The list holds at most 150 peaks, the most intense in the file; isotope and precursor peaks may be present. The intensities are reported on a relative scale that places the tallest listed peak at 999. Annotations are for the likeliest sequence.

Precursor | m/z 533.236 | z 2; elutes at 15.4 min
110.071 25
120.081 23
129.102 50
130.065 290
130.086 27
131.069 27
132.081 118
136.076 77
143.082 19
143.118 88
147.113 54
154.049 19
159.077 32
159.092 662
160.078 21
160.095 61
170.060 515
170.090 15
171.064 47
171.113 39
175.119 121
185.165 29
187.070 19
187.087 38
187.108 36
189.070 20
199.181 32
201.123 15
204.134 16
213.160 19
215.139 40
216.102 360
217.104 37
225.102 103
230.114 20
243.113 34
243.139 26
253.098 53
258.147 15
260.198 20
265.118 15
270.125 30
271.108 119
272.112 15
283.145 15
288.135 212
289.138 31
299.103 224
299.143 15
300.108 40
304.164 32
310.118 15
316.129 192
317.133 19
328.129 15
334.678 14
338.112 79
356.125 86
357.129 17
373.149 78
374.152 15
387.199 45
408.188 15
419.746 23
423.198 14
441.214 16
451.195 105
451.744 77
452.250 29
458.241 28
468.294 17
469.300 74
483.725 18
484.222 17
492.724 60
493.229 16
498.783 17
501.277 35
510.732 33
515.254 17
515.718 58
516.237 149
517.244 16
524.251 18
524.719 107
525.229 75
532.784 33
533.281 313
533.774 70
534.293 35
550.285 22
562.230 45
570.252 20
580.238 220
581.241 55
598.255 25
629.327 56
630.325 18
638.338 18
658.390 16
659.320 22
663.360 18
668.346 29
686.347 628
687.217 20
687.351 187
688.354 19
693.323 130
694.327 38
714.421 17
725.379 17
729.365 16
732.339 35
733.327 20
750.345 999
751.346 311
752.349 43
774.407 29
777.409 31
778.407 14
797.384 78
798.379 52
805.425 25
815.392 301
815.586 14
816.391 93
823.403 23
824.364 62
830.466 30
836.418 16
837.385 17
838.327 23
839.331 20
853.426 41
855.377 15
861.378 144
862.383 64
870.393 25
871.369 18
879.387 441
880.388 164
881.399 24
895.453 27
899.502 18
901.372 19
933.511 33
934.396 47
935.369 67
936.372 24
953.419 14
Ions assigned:
y1+: 175.119
y2+: 304.164
y3+: 451.195
y4+: 580.238
y5+: 693.323
y6+: 750.345
y7+: 879.387
b2+: 316.129
b3+: 373.149
y3-CH4SO+: 387.199
y4-H2O+: 562.230
y5-CH4SO+: 629.327
y6-CH4SO+: 686.347
y6-H2O+: 732.339
y6-NH3+: 733.327
y7-CH4SO+: 815.392
y7-H2O+: 861.378
a2+: 288.135
p-NH3++: 524.719
imm(W): 159.092
imm(W) iso1: 160.095
a2+ iso1: 289.138
b2+ iso1: 317.133
b3+ iso1: 374.152
y4+ iso1: 581.241
y5-CH4SO+ iso1: 630.325
y6-CH4SO+ iso1: 687.351
y6-CH4SO+ iso2: 688.354
y5+ iso1: 694.327
y6+ iso1: 751.346
y6+ iso2: 752.349
y7-CH4SO+ iso1: 816.391
y7-H2O+ iso1: 862.383
y7+ iso1: 880.388
y7+ iso2: 881.399
Peptide matches:
* WEGIEM(+15.99)ER [near certain]
Elemental formula: C45H68N12O16S; Calculated mass: 1064.4597 Da; Cleavages seen: 7 of 7; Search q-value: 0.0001; Measured neutral mass: 1064.457 Da; Order taken from the database: none

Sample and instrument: Organism: Scophthalmus maximus. Sample conditions: material: liver lipid droplets; time: 48 hours post-injection; treatment: PBS injection (control). Proteolytic enzyme: trypsin. Instrument used: Q Exactive HF. Fragmentation used: HCD.